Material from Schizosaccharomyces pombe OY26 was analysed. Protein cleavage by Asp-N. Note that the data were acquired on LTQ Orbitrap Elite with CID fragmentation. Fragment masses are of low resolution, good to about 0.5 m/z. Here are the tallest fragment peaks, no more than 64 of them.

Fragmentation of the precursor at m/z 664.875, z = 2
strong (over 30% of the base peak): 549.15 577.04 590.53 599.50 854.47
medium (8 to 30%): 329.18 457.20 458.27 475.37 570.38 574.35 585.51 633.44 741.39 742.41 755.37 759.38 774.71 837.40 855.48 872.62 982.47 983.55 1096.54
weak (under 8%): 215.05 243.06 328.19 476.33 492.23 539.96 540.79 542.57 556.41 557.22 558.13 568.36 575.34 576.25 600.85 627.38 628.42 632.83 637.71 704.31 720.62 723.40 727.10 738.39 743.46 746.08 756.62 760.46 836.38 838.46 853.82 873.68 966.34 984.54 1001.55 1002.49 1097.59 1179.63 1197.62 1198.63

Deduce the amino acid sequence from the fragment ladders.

The precursor at m/z 664.875, charge 2+, has a neutral mass of 1327.735 Da.

y series (read from the C-terminus; start 19.018, water plus a proton):
y? 475.37: +456.35 = unidentified residues
y? 574.35: +98.98 = V
y? 759.38: +185.03 = tentatively A + N, or G + K/Q, order unknown
y? 872.62: +113.24 = L/I
y? 1001.55: +128.93 = E
MH+ - last y ion: 327.19 = unidentified residues

b ladder, starting at 1.007 for a proton, read from the N-terminus:
b2 215.05: +214.04 = tentatively D + V, or L/I + T, order unknown
b3 328.19: +113.14 = L/I
b4 457.20: +129.01 = E
b5 570.38: +113.18 = L/I
b7 755.37: +184.99 = tentatively A + N, or G + K/Q, order unknown
b8 854.47: +99.10 = V
b9 982.47: +128.00 = K/Q
b10 1096.54: +114.07 = N
b11 1197.62: +101.08 = T
Mass difference, last b ion to MH+ minus H2O: 113.11 = L/I

Together the steps give <gap 214.04>LEL<gap 184.99>V(K/Q)NTL, with each open stretch written as its mass. Any L could be I.

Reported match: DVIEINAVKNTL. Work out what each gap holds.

- DV: calculated 214.095, observed 214.04
- NA: calculated 185.080, observed 184.99
Its calculated mass is 1327.735 Da, and the precursor gives 1327.735.

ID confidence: 99%
Fragment ions: y4 475.37 | y5 574.35 | y7 759.38 | y8 872.62 | y9 1001.55 | b2 215.05 | b3 328.19 | b4 457.20 | b5 570.38 | b7 755.37 | b8 854.47 | b9 982.47 | b10 1096.54 | b11 1197.62 | b11(2+) 599.50 | y3-H2O 329.18 | y5-H2O 556.41 | y6-H2O 627.38 | y6-NH3 628.42 | y7-H2O 741.39 | b7-NH3 738.39 | b8-H2O 836.38 | b8-NH3 837.40 | b11-H2O 1179.63 | b11-H2O(2+) 590.53 | b10(2+) or y10-H2O(2+) 549.15 | y4 iso1 476.33 | y5 iso1 575.34 | y7 iso1 760.46 | b8-NH3 iso1 838.46 | y8 iso1 873.68 | y9 iso1 1002.49 | b11 iso1 1198.63